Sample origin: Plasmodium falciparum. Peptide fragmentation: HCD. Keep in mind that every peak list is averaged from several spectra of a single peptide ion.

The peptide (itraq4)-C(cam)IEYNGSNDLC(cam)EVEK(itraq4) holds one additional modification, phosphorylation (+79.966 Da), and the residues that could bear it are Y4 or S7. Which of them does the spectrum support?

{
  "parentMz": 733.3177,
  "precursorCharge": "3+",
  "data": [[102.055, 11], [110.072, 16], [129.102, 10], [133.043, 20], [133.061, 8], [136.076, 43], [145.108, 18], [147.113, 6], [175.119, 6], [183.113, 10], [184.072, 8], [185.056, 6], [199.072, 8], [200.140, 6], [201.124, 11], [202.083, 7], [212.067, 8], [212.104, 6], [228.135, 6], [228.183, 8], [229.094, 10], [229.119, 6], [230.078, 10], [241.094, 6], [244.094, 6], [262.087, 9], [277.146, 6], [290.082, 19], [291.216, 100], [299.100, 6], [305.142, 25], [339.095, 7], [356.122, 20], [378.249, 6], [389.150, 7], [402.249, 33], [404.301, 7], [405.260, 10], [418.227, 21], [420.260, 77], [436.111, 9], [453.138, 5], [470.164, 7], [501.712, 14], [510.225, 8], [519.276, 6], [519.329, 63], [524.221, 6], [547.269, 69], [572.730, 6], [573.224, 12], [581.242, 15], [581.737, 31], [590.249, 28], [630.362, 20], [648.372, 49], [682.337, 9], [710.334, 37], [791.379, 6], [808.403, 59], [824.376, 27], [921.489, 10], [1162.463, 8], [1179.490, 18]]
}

S7 carries the modification: (itraq4)-C(cam)IEYNGS(ph)NDLC(cam)EVEK(itraq4). When tested against b(4) at 710.334 and b(5) at 824.376, the placement at S7 holds and the placement at Y4 does not.

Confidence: 0.99
Interpreted peaks: imm. E = 102.055, imm. C(cam) = 133.043, imm. Y = 136.076, whole tag = 145.108, internal DL-CO = 201.124, internal ND-CO = 202.083, internal DL = 229.119, internal ND = 230.078, internal C(cam)E-CO = 262.087, a(1) = 277.146, internal C(cam)E = 290.082, y(1) = 291.216, b(1) = 305.142, internal DLC(cam) = 389.150, y(2)-H2O = 402.249, b(2) = 418.227, y(2) = 420.260, a(3) = 519.276, y(3) = 519.329, b(3) = 547.269, y(4)-H2O = 630.362, y(4) = 648.372, a(4) = 682.337, b(4) = 710.334, y(5)-NH3 = 791.379, y(5) = 808.403, b(5) = 824.376, y(6) = 921.489, b(9)-H3PO4 = 1179.490